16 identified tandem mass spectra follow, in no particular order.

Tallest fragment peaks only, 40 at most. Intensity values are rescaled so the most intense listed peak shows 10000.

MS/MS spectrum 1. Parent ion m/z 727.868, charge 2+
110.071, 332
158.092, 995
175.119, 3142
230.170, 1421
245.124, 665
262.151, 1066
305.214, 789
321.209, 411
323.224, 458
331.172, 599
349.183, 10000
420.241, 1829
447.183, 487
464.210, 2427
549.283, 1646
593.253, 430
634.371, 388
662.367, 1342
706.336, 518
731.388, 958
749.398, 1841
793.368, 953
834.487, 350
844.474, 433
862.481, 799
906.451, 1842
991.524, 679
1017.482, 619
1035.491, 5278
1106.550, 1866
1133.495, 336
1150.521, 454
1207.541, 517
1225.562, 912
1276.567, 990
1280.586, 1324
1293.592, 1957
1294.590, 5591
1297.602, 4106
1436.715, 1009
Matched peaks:
y1 +R 175.119
y2 +S 262.151
y3 +S 349.183
y4 +D 464.210
y5 +E 593.253
y6 +L 706.336
y7 +S 793.368
y8 +L 906.451
y9 +E 1035.491
b1 +(tmtpro)-D 420.241
b2 +E 549.283
b3 +L 662.367
b4 +S 749.398
b5 +L 862.481
b6 +E 991.524
b7 +D 1106.550
y1-NH3 158.092
y2-NH3 245.124
y3-H2O 331.172
y4-NH3 447.183
y9-H2O 1017.482
b4-H2O 731.388
b5-H2O 844.474
a3 634.371
a5 834.487
cleaved tag 305.214
First choice: (tmtpro)-DELSLEDSSR
Conf.: 99%
Other contenders: none
Bonds covered: 9 of 9
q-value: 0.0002

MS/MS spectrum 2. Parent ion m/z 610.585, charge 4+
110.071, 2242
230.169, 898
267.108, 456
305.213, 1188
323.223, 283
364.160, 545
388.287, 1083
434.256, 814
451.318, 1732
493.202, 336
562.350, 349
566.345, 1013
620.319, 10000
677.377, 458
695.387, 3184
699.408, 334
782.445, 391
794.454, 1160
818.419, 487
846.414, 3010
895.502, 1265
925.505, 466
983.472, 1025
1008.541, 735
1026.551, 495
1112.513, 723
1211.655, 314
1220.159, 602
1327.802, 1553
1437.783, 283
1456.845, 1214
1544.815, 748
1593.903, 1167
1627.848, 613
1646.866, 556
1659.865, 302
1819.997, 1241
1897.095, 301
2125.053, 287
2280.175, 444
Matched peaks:
y1 +K(tmtpro) 451.318
y2 +D 566.345
y3 +E 695.387
y4 +V 794.454
y5 +T 895.502
y6 +K(tmtpro) 1327.802
y7 +E 1456.845
y8 +H 1593.903
y10 +PE 1819.997
b1 +(tmtpro)-E 434.256
b3 +AD 620.319
b5 +PE 846.414
b6 +H 983.472
b7 +E 1112.513
b8 +K(tmtpro) 1544.815
y3-H2O 677.377
b9-H2O 1627.848
a5 818.419
precursor++ 1220.159
int(EH) 267.108
int(PEH) 364.160
int(PEHE) 493.202
int(EK(tmtpro)) 562.350
int(HEK(tmtpro)) 699.408
int(PEHEK(tmtpro)) 925.505
int(PEHEK(tmtpro)T) 1026.551
imm H 110.071
cleaved tag 305.213
First choice: (tmtpro)-EADPEHEK(tmtpro)TVEDK(tmtpro)
Conf.: 99%
Other contenders: none
Bonds covered: 10 of 12
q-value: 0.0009

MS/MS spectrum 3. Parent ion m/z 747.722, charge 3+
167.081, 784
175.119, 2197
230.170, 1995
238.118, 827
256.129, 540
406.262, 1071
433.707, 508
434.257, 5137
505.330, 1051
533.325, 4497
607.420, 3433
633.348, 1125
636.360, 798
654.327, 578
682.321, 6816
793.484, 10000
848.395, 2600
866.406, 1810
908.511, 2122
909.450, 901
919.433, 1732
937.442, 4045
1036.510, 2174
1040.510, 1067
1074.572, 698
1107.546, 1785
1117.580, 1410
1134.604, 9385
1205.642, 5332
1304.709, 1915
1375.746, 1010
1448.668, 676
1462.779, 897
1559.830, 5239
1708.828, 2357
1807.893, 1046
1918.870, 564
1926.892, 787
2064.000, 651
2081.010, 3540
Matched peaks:
y1 +R 175.119
y2 +K[+304.2071] 607.420
y4 +GE 793.484
y5 +D 908.511
y7 +PE 1134.604
y8 +A 1205.642
y9 +V 1304.709
y10 +A 1375.746
y11 +S 1462.779
y12 +P 1559.830
y13 +C[+45.9877] 1708.828
y14 +V 1807.893
b1 +[+304.2071]-E 434.257
b2 +V 533.325
b3 +C[+45.9877] 682.321
b5 +PS 866.406
b6 +A 937.442
b7 +V 1036.510
b8 +A 1107.546
b11 +PED 1448.668
y7-NH3 1117.580
b5-H2O 848.395
b6-H2O 919.433
a1 406.262
a2 505.330
a3 654.327
a6 909.450
int(PSA-H2O) 238.118
int(PSA) 256.129
First choice: [+304.2071]-EVC[+45.9877]PSAVAPEDGEK[+304.2071]R
Conf.: 90%
Other contenders: none

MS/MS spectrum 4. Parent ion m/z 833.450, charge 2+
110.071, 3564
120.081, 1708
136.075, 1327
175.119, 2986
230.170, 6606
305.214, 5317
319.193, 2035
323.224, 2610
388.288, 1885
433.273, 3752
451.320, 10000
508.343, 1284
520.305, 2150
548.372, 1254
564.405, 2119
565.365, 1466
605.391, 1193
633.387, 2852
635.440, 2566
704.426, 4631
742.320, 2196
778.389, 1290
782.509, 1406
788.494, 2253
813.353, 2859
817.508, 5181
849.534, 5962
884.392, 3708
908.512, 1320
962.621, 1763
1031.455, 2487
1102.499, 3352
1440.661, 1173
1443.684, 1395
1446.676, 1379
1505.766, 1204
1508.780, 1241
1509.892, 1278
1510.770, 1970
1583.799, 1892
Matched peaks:
y1 +K[+304.2071] 451.320
y2 +L 564.405
y3 +A 635.440
y4 +F 782.509
b4 742.320
b5 +A 813.353
b6 +A 884.392
b7 +F 1031.455
b8 +A 1102.499
imm F 120.081
cleaved tag 305.214
First choice: [+304.2071]-SC[+45.9877]SNAAFALK[+304.2071]
Conf.: 90%
Other contenders: none

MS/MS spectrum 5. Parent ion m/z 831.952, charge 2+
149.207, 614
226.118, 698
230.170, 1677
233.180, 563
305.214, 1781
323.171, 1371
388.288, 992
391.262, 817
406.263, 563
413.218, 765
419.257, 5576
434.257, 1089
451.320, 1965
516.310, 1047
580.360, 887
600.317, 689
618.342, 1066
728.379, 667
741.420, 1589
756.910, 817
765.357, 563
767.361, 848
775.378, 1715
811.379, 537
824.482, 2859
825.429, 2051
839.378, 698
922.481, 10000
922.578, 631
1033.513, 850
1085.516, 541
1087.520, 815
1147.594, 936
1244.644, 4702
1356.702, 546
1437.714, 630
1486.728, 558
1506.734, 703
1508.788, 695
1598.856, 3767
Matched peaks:
y1 +K[+304.2071] 451.320
y2 +C[+45.9877] 600.317
y3 +Q 728.379
y4 +P 825.429
y4++ 413.218
y5 +P 922.481
y7 +PQ 1147.594
y8 +P 1244.644
b1 +[+304.2071]-N 419.257
b2 +P 516.310
b4 +PQ 741.420
y6-NH3 1033.513
a1 391.262
int(PQ) 226.118
int(PPQ) 323.171
cleaved tag 305.214
First choice: [+304.2071]-NPPQPPQC[+45.9877]K[+304.2071]
Conf.: 90%
Other contenders: none

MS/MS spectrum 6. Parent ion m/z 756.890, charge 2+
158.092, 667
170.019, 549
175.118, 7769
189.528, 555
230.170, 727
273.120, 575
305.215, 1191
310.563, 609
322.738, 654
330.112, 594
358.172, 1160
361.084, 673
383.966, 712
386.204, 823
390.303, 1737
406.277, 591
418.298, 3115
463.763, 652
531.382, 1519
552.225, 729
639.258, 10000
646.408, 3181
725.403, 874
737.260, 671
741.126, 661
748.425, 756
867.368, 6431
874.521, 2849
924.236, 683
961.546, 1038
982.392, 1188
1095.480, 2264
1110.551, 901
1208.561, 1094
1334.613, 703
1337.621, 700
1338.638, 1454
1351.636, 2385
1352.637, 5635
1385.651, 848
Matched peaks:
y1 +R 175.118
y4 +C[+45.9877]ID 552.225
y5 +S 639.258
y7 +LD 867.368
y8 +D 982.392
y9 +I 1095.480
b1 +[+304.2071]-L 418.298
b2 +I 531.382
b3 +D 646.408
b5 +LD 874.521
b6 +S 961.546
b7 +C[+45.9877] 1110.551
y1-NH3 158.092
y2-NH3 273.120
y3-NH3 386.204
y6-NH3 737.260
a1 390.303
cleaved tag 305.215
First choice: [+304.2071]-LIDLDSC[+45.9877]IDR
Conf.: 90%
Other contenders: none

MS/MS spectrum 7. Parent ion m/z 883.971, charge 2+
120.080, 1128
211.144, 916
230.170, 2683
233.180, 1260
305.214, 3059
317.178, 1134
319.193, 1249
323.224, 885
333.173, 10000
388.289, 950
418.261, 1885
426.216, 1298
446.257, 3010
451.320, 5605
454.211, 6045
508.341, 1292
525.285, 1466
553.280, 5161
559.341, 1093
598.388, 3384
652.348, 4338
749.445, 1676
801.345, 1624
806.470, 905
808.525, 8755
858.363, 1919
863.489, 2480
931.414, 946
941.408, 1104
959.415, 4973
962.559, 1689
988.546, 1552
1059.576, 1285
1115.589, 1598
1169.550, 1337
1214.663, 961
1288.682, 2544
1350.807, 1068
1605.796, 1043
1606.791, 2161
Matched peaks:
y1 +K[+304.2071] 451.320
y2 +F 598.388
y4 +PL 808.525
y7 +C[+45.9877]GT 1115.589
y8 +V 1214.663
b1 +[+304.2071]-C[+45.9877] 454.211
b2 +V 553.280
b3 +V 652.348
b4 +C[+45.9877] 801.345
b5 +G 858.363
b6 +T 959.415
b8 +PL 1169.550
b6-H2O 941.408
a1 426.216
a2 525.285
a6 931.414
int(PL) 211.144
imm F 120.080
cleaved tag 305.214
First choice: [+304.2071]-C[+45.9877]VVC[+45.9877]GTPLFK[+304.2071]
Conf.: 90%
Other contenders: none

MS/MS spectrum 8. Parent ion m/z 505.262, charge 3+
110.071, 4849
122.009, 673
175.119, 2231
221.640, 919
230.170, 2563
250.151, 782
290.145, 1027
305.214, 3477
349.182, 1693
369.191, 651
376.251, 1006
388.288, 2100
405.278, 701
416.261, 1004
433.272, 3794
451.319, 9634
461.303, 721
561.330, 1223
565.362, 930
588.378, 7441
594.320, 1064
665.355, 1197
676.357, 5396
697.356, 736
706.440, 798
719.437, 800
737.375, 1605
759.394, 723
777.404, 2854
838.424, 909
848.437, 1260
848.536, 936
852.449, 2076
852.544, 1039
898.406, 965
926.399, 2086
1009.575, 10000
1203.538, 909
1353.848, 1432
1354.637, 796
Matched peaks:
y1 +K[+304.2071] 451.319
y2 +H 588.378
y3 +C[+45.9877] 737.375
y3++ 369.191
y4 +T 838.424
b1 +[+304.2071]-Q 433.272
b2 +Q 561.330
b3 +D 676.357
b4 +T 777.404
b5 +C[+45.9877] 926.399
b4-H2O 759.394
a1 405.278
a5 898.406
imm H 110.071
cleaved tag 305.214
First choice: [+304.2071]-QQDTC[+45.9877]HK[+304.2071]
Conf.: 90%
Other contenders: none

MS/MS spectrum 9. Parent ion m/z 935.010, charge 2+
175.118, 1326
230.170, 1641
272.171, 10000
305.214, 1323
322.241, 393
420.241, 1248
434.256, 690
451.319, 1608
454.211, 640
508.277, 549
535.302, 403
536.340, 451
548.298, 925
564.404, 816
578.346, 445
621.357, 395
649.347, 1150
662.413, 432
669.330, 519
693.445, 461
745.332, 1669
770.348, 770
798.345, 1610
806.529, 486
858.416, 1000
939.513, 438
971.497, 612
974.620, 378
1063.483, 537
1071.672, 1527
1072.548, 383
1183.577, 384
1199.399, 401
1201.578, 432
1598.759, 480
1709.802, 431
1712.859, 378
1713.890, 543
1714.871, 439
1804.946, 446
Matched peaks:
y1 +K[+304.2071] 451.319
y2 +L 564.404
y3 +E 693.445
y4 +I 806.529
y6 +PA 974.620
y7 +P 1071.672
y7++ 536.340
b1 +[+304.2071]-D 420.241
b2 +Q 548.298
b3 +T 649.347
b4 +C[+45.9877] 798.345
b7 +PPA 1063.483
a3 621.357
a4 770.348
int(PPAIE) 508.277
cleaved tag 305.214
First choice: [+304.2071]-DQTC[+45.9877]PPAIELK[+304.2071]
Conf.: 90%
Other contenders: none

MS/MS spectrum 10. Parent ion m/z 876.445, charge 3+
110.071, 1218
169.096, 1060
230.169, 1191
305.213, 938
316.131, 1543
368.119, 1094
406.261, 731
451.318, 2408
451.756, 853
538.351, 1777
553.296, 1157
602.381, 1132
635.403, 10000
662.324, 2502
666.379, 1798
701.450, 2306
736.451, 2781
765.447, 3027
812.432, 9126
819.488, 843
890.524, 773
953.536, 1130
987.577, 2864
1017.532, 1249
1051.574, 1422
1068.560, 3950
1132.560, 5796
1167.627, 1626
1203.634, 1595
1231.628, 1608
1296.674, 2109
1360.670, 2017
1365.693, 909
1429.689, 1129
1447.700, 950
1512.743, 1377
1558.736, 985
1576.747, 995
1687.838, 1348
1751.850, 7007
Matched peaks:
y1 +K(tmtpro) 451.318
y2 +S 538.351
y3 +P 635.403
y4 +T 736.451
y7 +PAM(ox) 1051.574
b1 +(tmtpro)-T 406.261
b2 +M(ox) 553.296
b3 +I 666.379
b4 +V 765.447
b5++ +H 451.756
b6 +D 1017.532
b7 +D 1132.560
b8 +V 1231.628
b9 +E 1360.670
b10 +S 1447.700
b11 +E 1576.747
y5-CH4SO 819.488
y6-CH4SO 890.524
y7-CH4SO 987.577
b3-CH4SO 602.381
b4-CH4SO 701.450
b6-CH4SO 953.536
b7-CH4SO 1068.560
b8-CH4SO 1167.627
b9-CH4SO 1296.674
b10-H2O 1429.689
b11-CH4SO 1512.743
b11-H2O 1558.736
a8 1203.634
int(PA) 169.096
int(PAM(ox)) 316.131
int(HDD) 368.119
imm H 110.071
cleaved tag 305.213
First choice: (tmtpro)-TM(ox)IVHDDVESEPAM(ox)TPSK(tmtpro)
Conf.: 99%
Other contenders: none
Bonds covered: 15 of 17
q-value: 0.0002

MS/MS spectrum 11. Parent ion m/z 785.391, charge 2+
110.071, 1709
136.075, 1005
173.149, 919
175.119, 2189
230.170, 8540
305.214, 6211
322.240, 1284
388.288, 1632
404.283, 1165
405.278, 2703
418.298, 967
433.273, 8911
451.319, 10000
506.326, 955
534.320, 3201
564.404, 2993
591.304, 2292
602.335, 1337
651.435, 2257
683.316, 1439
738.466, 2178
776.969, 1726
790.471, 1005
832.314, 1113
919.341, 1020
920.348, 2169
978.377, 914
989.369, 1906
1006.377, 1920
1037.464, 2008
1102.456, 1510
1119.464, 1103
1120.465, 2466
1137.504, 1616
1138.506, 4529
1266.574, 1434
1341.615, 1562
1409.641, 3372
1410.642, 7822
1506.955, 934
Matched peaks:
y1 +K[+304.2071] 451.319
y2 +L 564.404
y3 +S 651.435
y4 +S 738.466
y7 +TC[+45.9877]C[+45.9877] 1137.504
b1 +[+304.2071]-Q 433.273
b2 +T 534.320
b3 +C[+45.9877] 683.316
b4 +C[+45.9877] 832.314
b5 +S 919.341
b6 +S 1006.377
b7 +L 1119.464
a1 405.278
a2 506.326
a6 978.377
cleaved tag 305.214
First choice: [+304.2071]-QTC[+45.9877]C[+45.9877]SSLK[+304.2071]
Conf.: 90%
Other contenders: none

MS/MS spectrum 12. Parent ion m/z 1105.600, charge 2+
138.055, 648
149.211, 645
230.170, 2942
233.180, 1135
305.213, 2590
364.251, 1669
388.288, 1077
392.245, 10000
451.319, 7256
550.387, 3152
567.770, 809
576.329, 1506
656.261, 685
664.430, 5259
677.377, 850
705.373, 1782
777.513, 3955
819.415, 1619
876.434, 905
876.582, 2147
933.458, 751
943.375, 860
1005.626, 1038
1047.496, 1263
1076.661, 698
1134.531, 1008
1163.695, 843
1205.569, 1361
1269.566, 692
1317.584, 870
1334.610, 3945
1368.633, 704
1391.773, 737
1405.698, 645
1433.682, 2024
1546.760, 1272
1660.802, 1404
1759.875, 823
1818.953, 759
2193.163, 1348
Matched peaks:
y1 +K(tmtpro) 451.319
y2 +V 550.387
y3 +N 664.430
y4 +L 777.513
y5 +V 876.582
y6 +E 1005.626
y7 +A 1076.661
y8 +S 1163.695
y11 +GGN 1391.773
y15 1818.953
b1 +(tmtpro)-S 392.245
b3 +PS 576.329
b4 +E 705.373
b5 +N 819.415
b6 +G 876.434
b7 +G 933.458
b8 +N 1047.496
b9 +S 1134.531
b10 +A 1205.569
b11 +E 1334.610
b12 +V 1433.682
b13 +L 1546.760
b14 +N 1660.802
b15 +V 1759.875
b11-NH3 1317.584
a1 364.251
a4 677.377
cleaved tag 305.213
First choice: (tmtpro)-SPSENGGNSAEVLNVK(tmtpro)
Conf.: 99%
Other contenders: none
Bonds covered: 14 of 15
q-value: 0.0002

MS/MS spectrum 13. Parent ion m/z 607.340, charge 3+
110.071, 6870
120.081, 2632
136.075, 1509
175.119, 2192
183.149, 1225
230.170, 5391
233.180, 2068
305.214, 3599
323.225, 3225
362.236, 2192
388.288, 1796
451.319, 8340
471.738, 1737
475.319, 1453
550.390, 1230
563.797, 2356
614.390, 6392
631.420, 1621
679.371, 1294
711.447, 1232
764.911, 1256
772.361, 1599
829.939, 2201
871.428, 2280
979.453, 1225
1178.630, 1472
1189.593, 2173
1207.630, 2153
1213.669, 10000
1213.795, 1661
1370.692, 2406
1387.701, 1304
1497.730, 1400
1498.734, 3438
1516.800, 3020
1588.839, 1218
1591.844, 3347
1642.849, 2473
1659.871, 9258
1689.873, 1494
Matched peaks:
y1 +K[+304.2071] 451.319
y5 979.453
y7 +PL 1189.593
b1 +[+304.2071]-G 362.236
b2 +L 475.319
b3 +R 631.420
b4-NH3 711.447
imm Y 136.075
cleaved tag 305.214
First choice: [+304.2071]-GLRPLSC[+45.9877]EYK[+304.2071]
Conf.: 90%
Other contenders: none

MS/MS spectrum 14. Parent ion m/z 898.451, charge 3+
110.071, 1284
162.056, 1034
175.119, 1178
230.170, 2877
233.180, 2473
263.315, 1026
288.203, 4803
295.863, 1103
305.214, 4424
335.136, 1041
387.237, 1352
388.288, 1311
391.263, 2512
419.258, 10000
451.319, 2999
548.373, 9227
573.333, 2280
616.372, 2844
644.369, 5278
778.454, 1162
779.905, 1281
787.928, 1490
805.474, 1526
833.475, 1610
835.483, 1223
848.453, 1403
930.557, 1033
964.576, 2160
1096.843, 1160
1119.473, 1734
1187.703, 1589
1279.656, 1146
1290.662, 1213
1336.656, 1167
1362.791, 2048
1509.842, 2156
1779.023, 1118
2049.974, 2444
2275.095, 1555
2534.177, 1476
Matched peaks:
y1 +K[+304.2071] 451.319
y2 +P 548.373
y5 +GET 835.483
y9++ 787.928
y13 2049.974
y16 +PGA 2275.095
b1 +[+304.2071]-N 419.258
b3 +PG 573.333
b4 +A 644.369
a1 391.263
a4 616.372
cleaved tag 305.214
First choice: [+304.2071]-NPGAPNC[+45.9877]DK[+304.2071]TGC[+45.9877]GETPK[+304.2071]
Conf.: 90%
Other contenders: none

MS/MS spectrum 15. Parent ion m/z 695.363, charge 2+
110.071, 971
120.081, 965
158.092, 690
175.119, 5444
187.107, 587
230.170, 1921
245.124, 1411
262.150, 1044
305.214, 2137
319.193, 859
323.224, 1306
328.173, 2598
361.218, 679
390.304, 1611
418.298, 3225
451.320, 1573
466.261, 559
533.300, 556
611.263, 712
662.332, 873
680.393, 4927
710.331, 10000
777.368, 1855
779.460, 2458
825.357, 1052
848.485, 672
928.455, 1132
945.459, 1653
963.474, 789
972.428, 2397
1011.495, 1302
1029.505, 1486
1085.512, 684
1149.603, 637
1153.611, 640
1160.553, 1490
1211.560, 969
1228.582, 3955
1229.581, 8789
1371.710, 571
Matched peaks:
y1 +R 175.119
y2 +S 262.150
y3 +V 361.218
y5 +C[+45.9877]T 611.263
y6 +V 710.331
y7 +D 825.357
y8 +F 972.428
b1 +[+304.2071]-L 418.298
b3 +FD 680.393
b4 +V 779.460
b5 +C[+45.9877] 928.455
b6 +T 1029.505
y1-NH3 158.092
y2-NH3 245.124
b6-H2O 1011.495
a1 390.304
int(VS) 187.107
imm F 120.081
cleaved tag 305.214
First choice: [+304.2071]-LFDVC[+45.9877]TVSR
Conf.: 90%
Other contenders: none

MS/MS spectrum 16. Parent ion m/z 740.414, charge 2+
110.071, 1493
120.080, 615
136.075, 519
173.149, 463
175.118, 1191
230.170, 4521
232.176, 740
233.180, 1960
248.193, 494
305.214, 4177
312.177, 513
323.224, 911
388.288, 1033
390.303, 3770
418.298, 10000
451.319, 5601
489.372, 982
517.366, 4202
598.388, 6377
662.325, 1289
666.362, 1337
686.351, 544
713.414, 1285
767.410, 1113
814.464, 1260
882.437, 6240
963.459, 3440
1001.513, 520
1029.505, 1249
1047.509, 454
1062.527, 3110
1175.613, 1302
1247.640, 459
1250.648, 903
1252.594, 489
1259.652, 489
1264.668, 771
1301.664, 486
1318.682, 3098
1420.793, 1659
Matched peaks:
y1 +K[+304.2071] 451.319
y2 +F 598.388
y3 +D 713.414
y4 +T 814.464
y5 +C[+45.9877] 963.459
y6 +V 1062.527
b1 +[+304.2071]-L 418.298
b2 +V 517.366
b3 +C[+45.9877] 666.362
b4 +T 767.410
b5 +D 882.437
b6 +F 1029.505
a1 390.303
a2 489.372
a6 1001.513
imm F 120.080
cleaved tag 305.214
First choice: [+304.2071]-LVC[+45.9877]TDFK[+304.2071]
Conf.: 90%
Other contenders: none

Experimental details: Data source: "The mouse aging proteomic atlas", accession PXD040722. The material is from Mus musculus. The enzyme used for digestion was trypsin. The instrument was Orbitrap Fusion Lumos.